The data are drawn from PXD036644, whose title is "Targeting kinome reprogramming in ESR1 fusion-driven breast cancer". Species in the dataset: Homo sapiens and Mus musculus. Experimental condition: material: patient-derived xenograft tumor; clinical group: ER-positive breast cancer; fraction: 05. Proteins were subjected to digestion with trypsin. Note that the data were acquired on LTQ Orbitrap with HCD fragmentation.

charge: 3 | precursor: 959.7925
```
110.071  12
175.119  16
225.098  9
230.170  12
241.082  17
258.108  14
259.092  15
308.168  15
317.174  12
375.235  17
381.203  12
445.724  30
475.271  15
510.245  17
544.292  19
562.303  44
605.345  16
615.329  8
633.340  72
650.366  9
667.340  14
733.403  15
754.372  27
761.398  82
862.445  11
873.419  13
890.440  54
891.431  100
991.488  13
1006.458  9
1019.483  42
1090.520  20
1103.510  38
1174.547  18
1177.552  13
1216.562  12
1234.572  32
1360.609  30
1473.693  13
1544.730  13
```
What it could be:
1. [TMT6plex]-TGSSAQEEASGVALGEAPDHSYESLR (99%)
Monoisotopic mass: 2876.3627 Da
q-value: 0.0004
Protein's organism: Homo sapiens
Assignments: 110.071 = Imm-H; 175.119 = y1; 225.098 = internal HS; 230.170 = intact tag; 241.082 = internal EE-18; 258.108 = internal QE; 259.092 = internal EE; 375.235 = y3; 475.271 = b3; 544.292 = b4-18; 562.303 = b4; 605.345 = a5; 615.329 = b5-18; 633.340 = b5; 667.340 = y5; 733.403 = a6; 754.372 = y6; 761.398 = b6; 862.445 = a7; 873.419 = b7-17; 890.440 = b7; 891.431 = y7; 991.488 = a8; 1006.458 = y8; 1019.483 = b8; 1090.520 = b9; 1103.510 = y9; 1174.547 = y10; 1177.552 = b10; 1216.562 = b11-18; 1234.572 = b11; 1360.609 = y12; 1473.693 = y13; 1544.730 = y14